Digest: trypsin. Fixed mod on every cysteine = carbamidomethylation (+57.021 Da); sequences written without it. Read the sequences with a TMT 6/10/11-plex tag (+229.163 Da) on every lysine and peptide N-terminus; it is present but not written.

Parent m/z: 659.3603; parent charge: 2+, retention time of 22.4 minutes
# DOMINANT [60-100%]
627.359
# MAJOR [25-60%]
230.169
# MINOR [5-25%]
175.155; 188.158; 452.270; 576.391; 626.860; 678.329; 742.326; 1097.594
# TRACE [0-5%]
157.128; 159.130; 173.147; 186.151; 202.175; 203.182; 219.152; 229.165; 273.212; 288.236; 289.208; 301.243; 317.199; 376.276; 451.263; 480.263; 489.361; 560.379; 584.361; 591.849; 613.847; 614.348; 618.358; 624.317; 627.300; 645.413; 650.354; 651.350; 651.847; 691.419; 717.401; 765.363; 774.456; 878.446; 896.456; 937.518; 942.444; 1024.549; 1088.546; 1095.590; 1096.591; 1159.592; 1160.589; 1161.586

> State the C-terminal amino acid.
Lysine, i.e. K.

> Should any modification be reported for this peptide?
Yes, the peptide bears oxidation on M3.

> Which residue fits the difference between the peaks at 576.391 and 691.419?
Between the peaks lies a gap of 115.028, matching aspartate (D), for which the residue mass is 115.027.

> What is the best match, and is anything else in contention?
* SYM[+15.9949]DSLK	very strong

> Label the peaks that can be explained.
230.169 (cleaved tag); 289.208 (a1); 317.199 (b1); 376.276 (y1); 452.270 (a2); 480.263 (b2); 489.361 (y2); 576.391 (y3); 627.300 (b3); 627.359 (prec-CH4SO++); 650.354 (prec-H2O++); 678.329 (b4-CH4SO); 691.419 (y4); 742.326 (b4); 765.363 (b5-CH4SO); 774.456 (y5-CH4SO); 878.446 (b6-CH4SO); 937.518 (y6-CH4SO); 942.444 (b6)

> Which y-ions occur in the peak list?
y1, y2, y3 and y4.

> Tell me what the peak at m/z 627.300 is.
m/z 627.300 = b3; the first 3 residues (SYM), charge 1+.